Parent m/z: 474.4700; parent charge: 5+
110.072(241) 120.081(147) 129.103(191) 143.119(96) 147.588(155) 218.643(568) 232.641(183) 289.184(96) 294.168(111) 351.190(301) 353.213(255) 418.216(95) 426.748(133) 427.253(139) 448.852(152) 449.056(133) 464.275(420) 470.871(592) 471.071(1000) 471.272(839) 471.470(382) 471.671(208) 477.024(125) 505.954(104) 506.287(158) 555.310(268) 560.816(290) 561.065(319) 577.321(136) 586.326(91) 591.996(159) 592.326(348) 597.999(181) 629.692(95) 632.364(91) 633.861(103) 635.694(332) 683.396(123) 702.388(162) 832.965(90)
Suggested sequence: RHGILQFLHIYHAVKDRHK
Estimated confidence: 0.90
Elemental formula: C109H170N36O24
Matched intensity: 70%
Backbone bonds with an ion: 11 of 18
Source protein: Glutamate--cysteine ligase catalytic subunit (GCLC, P48506)
Location: 24-42
Measured neutral mass: 2367.314 Da
Order not shown by the fragments: R1-H2, Y11-H12, A13-V14, K15-K19
Peak identities:
110.072	imm(H)
120.081	imm(F)
129.103	y1-H2O
147.588	b2++
232.641	b4++
289.184	b5++
294.168	b2
351.190	b3
353.213	b6++
426.748	b7++
427.253	y7++
464.275	b4
470.871	prec-H2O^5
471.071	prec-NH3^5
471.272	prec-NH3^5 isotope
471.470	prec-NH3^5 2nd isotope
471.671	prec-NH3^5 3rd isotope
505.954	b12+++
506.287	y12+++
577.321	y9++
597.999	y14+++
633.861	y10++
635.694	y15+++
683.396	y5
702.388	y11++

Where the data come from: Organism of origin: Homo sapiens. Digestion was done with trypsin. Fragmentation: HCD.